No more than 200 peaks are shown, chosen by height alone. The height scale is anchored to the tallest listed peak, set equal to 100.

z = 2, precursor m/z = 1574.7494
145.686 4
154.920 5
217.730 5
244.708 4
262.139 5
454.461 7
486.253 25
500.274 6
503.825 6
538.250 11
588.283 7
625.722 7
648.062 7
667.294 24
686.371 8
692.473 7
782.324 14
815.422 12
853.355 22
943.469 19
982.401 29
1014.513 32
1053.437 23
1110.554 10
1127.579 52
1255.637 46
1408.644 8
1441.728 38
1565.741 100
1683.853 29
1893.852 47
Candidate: KIEDSIEQAIQWLEGNQLAEADEFEDK
Assignment confidence: 0.99
Alternatives: none
Mass error: -1.3 ppm | Explained intensity: 89% | Measured neutral mass: 3147.484 Da
Peak assignments: y2 (262.139) | b4 (486.253) | y4 (538.250) | y5 (667.294) | b6 (686.371) | y6 (782.324) | b7 (815.422) | y7 (853.355) | b8 (943.469) | y8 (982.401) | b9 (1014.513) | y9 (1053.437) | b10-NH3 (1110.554) | b10 (1127.579) | b11 (1255.637) | y12 (1408.644) | b12 (1441.728) | precursor-H2O^2 (1565.741) | b14 (1683.853) | y16 (1893.852)

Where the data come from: Source organism: Arabidopsis thaliana. Sample conditions: material: cell suspension culture; extract: GSrhino affinity purification, on-bead digest. Protease for the digest: trypsin. Measurements were performed with Q Exactive as the instrument.